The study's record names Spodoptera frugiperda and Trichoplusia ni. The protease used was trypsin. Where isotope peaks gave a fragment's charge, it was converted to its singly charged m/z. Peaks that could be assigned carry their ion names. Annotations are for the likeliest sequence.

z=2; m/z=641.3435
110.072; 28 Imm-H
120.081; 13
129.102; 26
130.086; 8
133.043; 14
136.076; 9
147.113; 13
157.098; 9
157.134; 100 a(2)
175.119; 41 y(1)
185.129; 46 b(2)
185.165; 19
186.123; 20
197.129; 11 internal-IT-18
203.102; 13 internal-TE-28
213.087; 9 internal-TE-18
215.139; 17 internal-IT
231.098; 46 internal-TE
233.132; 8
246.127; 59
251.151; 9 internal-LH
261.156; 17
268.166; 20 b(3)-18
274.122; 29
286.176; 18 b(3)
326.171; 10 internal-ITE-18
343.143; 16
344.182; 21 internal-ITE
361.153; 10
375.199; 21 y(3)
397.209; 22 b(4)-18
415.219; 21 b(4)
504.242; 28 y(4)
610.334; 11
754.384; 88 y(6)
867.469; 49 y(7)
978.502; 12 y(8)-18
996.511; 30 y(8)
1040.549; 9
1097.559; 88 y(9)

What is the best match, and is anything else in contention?
#1 AITEILHEAER (prob. 0.99)